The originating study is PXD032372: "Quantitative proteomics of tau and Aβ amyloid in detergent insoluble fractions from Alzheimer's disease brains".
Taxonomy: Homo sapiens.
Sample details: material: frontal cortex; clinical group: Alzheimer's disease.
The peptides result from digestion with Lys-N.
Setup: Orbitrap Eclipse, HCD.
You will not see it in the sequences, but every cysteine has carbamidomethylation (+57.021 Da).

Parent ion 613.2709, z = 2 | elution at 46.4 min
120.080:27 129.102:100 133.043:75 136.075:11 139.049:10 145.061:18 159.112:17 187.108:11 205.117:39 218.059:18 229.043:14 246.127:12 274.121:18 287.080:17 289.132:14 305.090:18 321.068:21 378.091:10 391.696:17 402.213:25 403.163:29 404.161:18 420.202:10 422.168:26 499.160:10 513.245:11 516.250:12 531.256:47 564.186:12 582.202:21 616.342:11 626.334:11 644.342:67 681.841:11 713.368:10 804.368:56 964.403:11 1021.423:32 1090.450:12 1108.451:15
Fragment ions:
* 205.12 = y2
* 422.17 = y4
* 582.20 = y5
* 289.13 = b2
* 402.21 = b3
* 531.26 = b4
* 644.34 = b5
* 804.37 = b6
* 964.40 = b7
* 1021.42 = b8
* 1108.45 = b9
* 187.11 = y2-18
* 404.16 = y4-18
* 564.19 = y5-18
* 513.25 = b4-18
* 626.33 = b5-18
* 1090.45 = b9-18
* 616.34 = a5
* 145.06 = internal-GS
* 218.06 = internal-CG
* 246.13 = internal-CI-28
* 274.12 = internal-CI
* 287.08 = internal-CGS-18
* 305.09 = internal-CGS
* 321.07 = internal-CC
* 378.09 = internal-CCG
* 403.16 = internal-CIE
* 516.25 = internal-CIEL
* 133.04 = imm C(cam)
Rank 1: KCIELCCGSV
How sure: 99%
Alternative assignments: none close
Modifications: only the fixed ones; Formula: C48H84N14O17S3; Precursor mass error: -2.3 ppm; Backbone bonds with an ion: 8 of 9; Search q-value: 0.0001; From protein: Sodium/potassium-transporting ATPase subunit alpha-1 (ATP1A1, P05023); Taxon: Homo sapiens